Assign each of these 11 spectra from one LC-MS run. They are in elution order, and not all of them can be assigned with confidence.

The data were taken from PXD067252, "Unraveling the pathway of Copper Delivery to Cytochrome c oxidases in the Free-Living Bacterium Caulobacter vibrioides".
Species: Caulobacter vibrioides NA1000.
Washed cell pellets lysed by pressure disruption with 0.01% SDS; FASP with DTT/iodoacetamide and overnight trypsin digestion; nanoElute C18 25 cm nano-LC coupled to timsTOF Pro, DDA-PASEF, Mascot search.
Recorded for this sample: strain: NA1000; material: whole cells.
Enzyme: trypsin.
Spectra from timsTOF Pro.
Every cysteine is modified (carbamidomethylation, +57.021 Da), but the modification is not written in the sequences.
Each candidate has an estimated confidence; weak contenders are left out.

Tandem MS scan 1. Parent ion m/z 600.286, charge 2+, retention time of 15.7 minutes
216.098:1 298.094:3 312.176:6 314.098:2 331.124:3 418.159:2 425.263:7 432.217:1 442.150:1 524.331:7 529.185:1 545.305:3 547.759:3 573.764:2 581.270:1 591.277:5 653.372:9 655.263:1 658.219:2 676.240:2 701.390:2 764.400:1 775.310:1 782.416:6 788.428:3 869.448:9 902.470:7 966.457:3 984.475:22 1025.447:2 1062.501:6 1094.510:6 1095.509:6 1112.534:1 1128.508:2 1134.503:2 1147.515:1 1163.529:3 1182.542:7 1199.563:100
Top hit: HCNSGVLAADR [very likely]
Modifications: only the fixed ones | Formula: C47H78N18O17S | Share of listed intensity explained: 53%
Fragment matches: 298.094 (b2), 432.217 (y4), 545.305 (y5), 591.277 (parent-H2O++), 655.263 (b6), 701.390 (y7), 788.428 (y8), 902.470 (y9), 1025.447 (b10), 1062.501 (y10), 1199.563 (parent)
Likely co-fragmented peptide: SQDSEEVIHR [z=2] - 216.098 (b2), 312.176 (y2), 331.124 (b3), 418.159 (b4), 425.263 (y3), 524.331 (y4), 653.372 (y5), 676.240 (b6), 775.310 (b7), 782.416 (y6), 869.448 (y7), 984.475 (y8), 1112.534 (y9)

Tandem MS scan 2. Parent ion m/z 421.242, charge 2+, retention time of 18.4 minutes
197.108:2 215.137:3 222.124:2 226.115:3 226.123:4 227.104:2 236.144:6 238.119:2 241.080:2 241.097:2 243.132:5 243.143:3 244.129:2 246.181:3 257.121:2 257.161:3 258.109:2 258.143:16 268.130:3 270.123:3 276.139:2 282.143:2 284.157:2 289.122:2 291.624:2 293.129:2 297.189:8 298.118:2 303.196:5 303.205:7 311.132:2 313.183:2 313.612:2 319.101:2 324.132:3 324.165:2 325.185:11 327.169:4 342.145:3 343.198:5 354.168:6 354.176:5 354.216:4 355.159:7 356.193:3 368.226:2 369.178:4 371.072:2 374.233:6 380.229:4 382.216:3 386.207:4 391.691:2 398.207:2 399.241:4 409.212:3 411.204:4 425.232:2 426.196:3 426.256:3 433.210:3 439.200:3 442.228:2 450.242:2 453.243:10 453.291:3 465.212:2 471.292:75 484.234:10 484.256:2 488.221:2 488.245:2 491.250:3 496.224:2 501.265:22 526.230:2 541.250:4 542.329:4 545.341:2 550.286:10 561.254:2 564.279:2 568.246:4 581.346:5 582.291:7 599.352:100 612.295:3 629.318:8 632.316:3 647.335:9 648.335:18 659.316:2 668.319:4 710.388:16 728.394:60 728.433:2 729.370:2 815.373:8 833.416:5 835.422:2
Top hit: IEGAPAGVK [near certain]
Modifications: none | Formula: C37H64N10O12 | Share of listed intensity explained: 46%
Fragment matches: 215.137 (a2), 243.132 (b2), 246.181 (y2), 258.109 (EGA internal), 282.143 (b3-H2O), 303.205 (y3), 325.185 (PAGV internal), 355.159 (EGAP internal), 471.292 (y5), 542.329 (y6), 599.352 (y7), 710.388 (y8-H2O), 728.394 (y8)

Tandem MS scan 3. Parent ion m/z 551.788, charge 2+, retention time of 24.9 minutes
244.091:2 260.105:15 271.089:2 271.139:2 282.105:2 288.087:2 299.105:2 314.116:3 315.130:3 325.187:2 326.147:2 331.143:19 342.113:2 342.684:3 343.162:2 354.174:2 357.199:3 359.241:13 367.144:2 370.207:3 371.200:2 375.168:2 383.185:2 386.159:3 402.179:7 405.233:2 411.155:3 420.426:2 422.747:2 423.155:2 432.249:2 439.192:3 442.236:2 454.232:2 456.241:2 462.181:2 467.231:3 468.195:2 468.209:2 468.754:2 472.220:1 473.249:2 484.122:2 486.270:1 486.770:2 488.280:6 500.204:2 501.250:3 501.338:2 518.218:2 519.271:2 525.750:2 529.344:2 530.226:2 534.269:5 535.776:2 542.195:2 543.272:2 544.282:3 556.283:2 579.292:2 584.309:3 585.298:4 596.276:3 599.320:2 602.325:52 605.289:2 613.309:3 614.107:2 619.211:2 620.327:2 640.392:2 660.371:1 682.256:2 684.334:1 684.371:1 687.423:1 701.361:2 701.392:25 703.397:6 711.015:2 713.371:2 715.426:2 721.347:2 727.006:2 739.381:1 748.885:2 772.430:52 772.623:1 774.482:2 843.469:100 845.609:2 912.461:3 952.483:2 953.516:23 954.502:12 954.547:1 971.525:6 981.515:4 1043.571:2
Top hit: MQAAVNEALR [near certain]
Modifications: none | Formula: C45H79N15O15S | Share of listed intensity explained: 70%
Fragment matches: 244.091 (NE internal), 260.105 (b2), 271.139 (QAA internal), 314.116 (b3-NH3), 315.130 (NEA internal), 331.143 (b3), 342.684 (y6-NH3++), 343.162 (VNE internal), 359.241 (y3), 370.207 (QAAV internal), 402.179 (b4), 486.270 (y9++), 486.770 (y9++ M+1), 488.280 (y4), 501.250 (b5), 543.272 (parent-NH3++), 584.309 (y5-H2O), 585.298 (y5-NH3), 602.325 (y5), 684.371 (y6-NH3), 701.392 (y6), 772.430 (y7), 843.469 (y8), 953.516 (y9-H2O), 954.502 (y9-NH3), 971.525 (y9)

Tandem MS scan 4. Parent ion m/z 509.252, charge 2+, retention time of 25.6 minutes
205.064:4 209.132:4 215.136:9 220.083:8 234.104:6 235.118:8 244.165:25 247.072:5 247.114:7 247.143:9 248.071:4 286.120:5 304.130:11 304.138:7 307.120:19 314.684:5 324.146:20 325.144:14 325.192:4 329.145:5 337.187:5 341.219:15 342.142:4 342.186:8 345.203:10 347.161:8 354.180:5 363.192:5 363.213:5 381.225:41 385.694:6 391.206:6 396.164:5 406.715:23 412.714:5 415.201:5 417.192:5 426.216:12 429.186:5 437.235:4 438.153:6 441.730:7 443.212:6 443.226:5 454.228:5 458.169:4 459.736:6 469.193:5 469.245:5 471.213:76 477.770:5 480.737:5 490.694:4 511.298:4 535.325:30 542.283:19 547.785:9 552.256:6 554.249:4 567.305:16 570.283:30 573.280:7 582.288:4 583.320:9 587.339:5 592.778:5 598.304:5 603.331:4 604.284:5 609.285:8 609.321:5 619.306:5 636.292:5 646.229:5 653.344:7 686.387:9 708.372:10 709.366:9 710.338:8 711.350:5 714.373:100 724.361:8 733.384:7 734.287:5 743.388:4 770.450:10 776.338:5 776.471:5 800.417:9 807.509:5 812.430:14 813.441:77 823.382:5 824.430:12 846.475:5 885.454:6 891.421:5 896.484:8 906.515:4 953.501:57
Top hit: GM[Oxidation]VFWHPK [near certain]
Modifications: oxidation on M2 | Formula: C49H68N12O10S | Share of listed intensity explained: 38%
Fragment matches: 205.064 (b2), 244.165 (y2), 286.120 (b3-H2O), 304.130 (b3), 363.213 (y3-H2O), 381.225 (y3), 471.213 (FWH internal), 480.737 (y7++), 567.305 (y4), 570.283 (VFWH internal), 573.280 (b5-CH4SO), 710.338 (b6-CH4SO), 714.373 (y5), 813.441 (y6)

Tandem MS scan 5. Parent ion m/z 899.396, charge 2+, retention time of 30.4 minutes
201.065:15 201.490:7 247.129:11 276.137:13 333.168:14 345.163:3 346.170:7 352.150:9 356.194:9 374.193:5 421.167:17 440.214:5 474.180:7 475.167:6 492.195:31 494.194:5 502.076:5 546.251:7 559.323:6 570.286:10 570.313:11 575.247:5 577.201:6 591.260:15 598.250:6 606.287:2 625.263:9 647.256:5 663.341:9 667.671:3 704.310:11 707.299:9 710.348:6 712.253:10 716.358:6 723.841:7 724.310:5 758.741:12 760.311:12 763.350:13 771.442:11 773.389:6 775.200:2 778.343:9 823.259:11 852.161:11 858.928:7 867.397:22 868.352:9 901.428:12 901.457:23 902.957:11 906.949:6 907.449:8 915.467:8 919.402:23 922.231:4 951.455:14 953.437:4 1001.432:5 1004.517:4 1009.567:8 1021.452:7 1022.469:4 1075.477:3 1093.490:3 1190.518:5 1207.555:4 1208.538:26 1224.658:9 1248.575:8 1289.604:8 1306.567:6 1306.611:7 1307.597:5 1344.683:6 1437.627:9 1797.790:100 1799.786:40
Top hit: CLAM[Oxidation]VDAAADTGCDAIK [very likely]
Modifications: oxidation on M4 | Formula: C71H120N20O28S3 | Share of listed intensity explained: 27%
Fragment matches: 345.163 (b3), 474.180 (b4-H2O), 492.195 (b4), 591.260 (b5), 606.287 (y5), 867.397 (parent-CH4SO++), 919.402 (b9), 1021.452 (y10), 1075.477 (y11-NH3), 1190.518 (y12-NH3), 1306.611 (y13), 1797.790 (parent)

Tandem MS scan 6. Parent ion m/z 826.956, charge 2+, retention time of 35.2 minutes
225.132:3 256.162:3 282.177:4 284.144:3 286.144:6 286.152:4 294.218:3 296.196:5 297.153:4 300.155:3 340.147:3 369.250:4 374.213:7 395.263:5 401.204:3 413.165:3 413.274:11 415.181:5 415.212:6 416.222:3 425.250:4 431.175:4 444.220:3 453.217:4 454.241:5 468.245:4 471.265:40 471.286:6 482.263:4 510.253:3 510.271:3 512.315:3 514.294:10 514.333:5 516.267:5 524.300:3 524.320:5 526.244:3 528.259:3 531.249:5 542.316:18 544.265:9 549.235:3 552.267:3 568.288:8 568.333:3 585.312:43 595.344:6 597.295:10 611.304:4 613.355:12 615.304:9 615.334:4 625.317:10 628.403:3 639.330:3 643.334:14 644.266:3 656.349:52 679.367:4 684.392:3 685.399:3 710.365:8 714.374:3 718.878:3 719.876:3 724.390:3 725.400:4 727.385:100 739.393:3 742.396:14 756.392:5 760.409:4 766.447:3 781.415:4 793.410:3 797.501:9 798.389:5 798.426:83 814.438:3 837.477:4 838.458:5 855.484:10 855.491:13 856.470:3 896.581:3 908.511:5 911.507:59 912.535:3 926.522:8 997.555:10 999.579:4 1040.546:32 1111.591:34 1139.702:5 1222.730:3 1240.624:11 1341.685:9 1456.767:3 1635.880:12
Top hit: VVLTEAELAAANPAQR [near certain]
Modifications: none | Formula: C71H121N21O24 | Share of listed intensity explained: 67%
Fragment matches: 286.152 (y2-NH3), 294.218 (b3-H2O), 297.153 (PAQ internal), 374.213 (y3), 395.263 (b4-H2O), 413.274 (b4), 431.175 (TEAE internal), 454.241 (y4-NH3), 471.265 (y4), 524.300 (b5-H2O), 542.316 (b5), 568.288 (y5-NH3), 585.312 (y5), 595.344 (b6-H2O), 613.355 (b6), 639.330 (y6-NH3), 656.349 (y6), 710.365 (y7-NH3), 718.878 (y14-H2O++), 724.390 (b7-H2O), 727.385 (y7), 742.396 (b7), 798.426 (y8), 837.477 (b8-H2O), 855.484 (b8), 908.511 (b9-H2O), 911.507 (y9), 926.522 (b9), 997.555 (b10), 1040.546 (y10), 1111.591 (y11), 1240.624 (y12), 1341.685 (y13)

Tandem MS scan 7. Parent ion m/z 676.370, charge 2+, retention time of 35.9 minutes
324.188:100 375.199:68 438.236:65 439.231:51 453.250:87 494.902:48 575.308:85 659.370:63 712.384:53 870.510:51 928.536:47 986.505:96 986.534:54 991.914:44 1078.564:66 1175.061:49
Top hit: QVLDALHSLEAR [very likely]
Modifications: none | Formula: C58H98N18O19 | Share of listed intensity explained: 36%
Fragment matches: 324.188 (b3-NH3), 375.199 (y3), 438.236 (b4-H2O), 575.308 (y5), 712.384 (y6)

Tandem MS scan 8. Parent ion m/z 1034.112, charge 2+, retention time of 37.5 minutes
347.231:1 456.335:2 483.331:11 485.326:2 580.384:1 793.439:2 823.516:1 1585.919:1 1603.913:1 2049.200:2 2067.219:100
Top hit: KAVAIPSGVQVTLAGQTVTVK [toss-up]
Fragment matches: 347.231 (y3), 483.331 (b5), 580.384 (b6), 823.516 (b9), 1603.913 (b17-H2O), 2067.219 (parent)

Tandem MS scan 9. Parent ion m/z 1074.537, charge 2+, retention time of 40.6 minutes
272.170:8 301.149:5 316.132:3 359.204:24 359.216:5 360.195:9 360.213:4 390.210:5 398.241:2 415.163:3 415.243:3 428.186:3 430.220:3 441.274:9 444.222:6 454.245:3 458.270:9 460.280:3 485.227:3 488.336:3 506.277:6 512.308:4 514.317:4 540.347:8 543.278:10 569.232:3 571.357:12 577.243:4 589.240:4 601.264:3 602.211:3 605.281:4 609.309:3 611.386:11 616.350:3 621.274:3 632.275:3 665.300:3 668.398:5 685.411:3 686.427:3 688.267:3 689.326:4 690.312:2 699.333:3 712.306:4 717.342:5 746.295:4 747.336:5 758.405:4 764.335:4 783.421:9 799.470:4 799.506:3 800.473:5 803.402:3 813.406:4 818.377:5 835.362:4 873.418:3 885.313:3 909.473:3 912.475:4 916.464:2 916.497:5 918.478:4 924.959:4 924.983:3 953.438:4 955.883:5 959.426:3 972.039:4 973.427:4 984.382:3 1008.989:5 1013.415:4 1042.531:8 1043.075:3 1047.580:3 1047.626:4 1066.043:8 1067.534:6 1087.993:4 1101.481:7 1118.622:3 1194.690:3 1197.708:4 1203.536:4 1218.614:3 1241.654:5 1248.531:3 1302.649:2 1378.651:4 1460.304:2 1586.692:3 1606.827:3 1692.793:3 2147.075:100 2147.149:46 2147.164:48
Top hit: VSNIEM[Oxidation]GPEGATFDIIVSPR [near certain]
Modifications: oxidation on M6 | Formula: C93H150N24O32S | Share of listed intensity explained: 18%
Fragment matches: 272.170 (y2), 301.149 (b3), 359.204 (y3), 458.270 (y4), 543.278 (b5), 571.357 (y5), 690.312 (b6), 747.336 (b7), 799.470 (y7), 803.402 (y15++), 973.427 (b9), 1013.415 (b10-NH3), 1042.531 (parent-CH4SO++), 1047.580 (y9), 1101.481 (b11), 1118.622 (y10)

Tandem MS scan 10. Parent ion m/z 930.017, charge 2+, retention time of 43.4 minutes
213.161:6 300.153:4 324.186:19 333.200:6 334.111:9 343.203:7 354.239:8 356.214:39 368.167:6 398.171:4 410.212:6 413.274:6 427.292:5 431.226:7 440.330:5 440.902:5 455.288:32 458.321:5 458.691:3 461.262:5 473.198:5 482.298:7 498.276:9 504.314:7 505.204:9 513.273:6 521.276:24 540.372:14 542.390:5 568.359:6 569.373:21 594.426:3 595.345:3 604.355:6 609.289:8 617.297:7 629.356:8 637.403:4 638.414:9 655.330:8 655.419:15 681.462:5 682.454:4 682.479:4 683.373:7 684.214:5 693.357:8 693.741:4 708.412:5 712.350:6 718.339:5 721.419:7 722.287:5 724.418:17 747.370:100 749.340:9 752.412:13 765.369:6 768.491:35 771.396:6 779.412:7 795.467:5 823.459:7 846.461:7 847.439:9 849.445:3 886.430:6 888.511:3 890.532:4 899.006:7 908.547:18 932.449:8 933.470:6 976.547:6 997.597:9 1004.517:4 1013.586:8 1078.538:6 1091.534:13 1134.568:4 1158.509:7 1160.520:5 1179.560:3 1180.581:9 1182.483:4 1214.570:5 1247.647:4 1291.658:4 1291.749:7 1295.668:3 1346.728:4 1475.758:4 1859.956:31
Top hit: ILEVLLSSASVPEIM[Oxidation]GGK [near certain]
Modifications: oxidation on M15 | Formula: C82H143N19O27S | Share of listed intensity explained: 40%
Fragment matches: 356.214 (b3), 413.274 (VLLS internal), 427.292 (a4), 455.288 (b4), 521.276 (y5), 540.372 (a5), 568.359 (b5), 681.462 (b6), 683.373 (y7-CH4SO), 747.370 (y7), 752.412 (y15++), 768.491 (b7), 908.547 (b9-H2O), 933.470 (y9), 1004.517 (y10), 1013.586 (b10), 1091.534 (y11), 1291.658 (y13)

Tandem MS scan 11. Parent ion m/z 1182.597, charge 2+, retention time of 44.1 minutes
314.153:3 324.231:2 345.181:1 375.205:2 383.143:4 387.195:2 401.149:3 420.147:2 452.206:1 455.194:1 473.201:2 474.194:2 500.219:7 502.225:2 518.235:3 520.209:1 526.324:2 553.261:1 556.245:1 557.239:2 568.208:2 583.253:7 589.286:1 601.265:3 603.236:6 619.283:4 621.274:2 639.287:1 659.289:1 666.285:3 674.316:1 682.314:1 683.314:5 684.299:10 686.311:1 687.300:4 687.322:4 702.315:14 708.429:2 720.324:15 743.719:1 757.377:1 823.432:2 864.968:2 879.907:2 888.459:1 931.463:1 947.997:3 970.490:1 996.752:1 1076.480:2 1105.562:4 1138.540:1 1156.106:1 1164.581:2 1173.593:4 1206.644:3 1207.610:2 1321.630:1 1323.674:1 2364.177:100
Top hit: EGMTVTTPILDTPVQVSGYMPK [very likely]
Modifications: none | Formula: C104H170N24O34S2 | Share of listed intensity explained: 60%
Fragment matches: 375.205 (y3), 401.149 (b4-H2O), 500.219 (b5-H2O), 518.235 (b5), 601.265 (b6-H2O), 619.283 (b6), 682.314 (y6), 702.315 (b7-H2O), 720.324 (b7), 1105.562 (y10), 1173.593 (parent-H2O++), 1321.630 (y12), 2364.177 (parent)